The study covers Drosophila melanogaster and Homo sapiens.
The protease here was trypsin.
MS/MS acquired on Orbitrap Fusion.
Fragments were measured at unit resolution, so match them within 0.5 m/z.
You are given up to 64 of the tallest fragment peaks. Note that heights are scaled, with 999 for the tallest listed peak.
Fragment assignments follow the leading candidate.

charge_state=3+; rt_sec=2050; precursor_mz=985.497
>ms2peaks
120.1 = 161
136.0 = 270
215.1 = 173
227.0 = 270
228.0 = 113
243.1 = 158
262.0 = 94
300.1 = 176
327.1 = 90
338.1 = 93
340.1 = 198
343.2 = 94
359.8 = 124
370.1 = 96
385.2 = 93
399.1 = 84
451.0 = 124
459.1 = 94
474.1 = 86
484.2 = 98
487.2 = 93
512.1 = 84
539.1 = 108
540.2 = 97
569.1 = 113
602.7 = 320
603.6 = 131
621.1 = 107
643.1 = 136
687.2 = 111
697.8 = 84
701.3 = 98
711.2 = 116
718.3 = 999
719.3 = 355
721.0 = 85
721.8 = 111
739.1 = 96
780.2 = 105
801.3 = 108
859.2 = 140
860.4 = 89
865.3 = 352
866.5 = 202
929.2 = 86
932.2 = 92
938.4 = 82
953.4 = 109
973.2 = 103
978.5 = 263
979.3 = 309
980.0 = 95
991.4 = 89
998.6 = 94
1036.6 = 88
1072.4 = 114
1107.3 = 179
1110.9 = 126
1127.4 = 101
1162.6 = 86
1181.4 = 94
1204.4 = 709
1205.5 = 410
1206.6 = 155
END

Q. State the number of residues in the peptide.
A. 25 residues long.

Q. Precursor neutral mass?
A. 2953.469 Da, i.e. (m/z − 1.00728) × 3.

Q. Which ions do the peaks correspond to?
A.
mz,ion
718.3,y_6
1204.4,y_10
1205.5,y_10 13C
719.3,y_6 13C
865.3,y_7
602.7,y_10^2
979.3,parent-H2O^3
136.0,immonium Y
978.5,y_8
866.5,y_7 13C
1107.3,y_9
300.1,b_3
120.1,immonium F
243.1,b_2
359.8,y_6^2
451.0,y_3
569.1,b_10^2
621.1,y_5
484.2,a_5
701.3,y_6-NH3
338.1,y_2
512.1,b_5 or b_9^2

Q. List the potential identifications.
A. LEGLVLTHC[Carbamidomethyl]NFSSYEPELFPGLIYR [0.99]

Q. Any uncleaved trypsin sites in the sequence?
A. The peptide contains none.

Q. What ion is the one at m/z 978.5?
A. The signal at m/z 978.5 is annotated y_8: the last 8 residues (LFPGLIYR), charge 1+.

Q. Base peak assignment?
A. The peak at m/z 718.3 comes from y_6, that is, the last 6 residues (PGLIYR), charge 1+.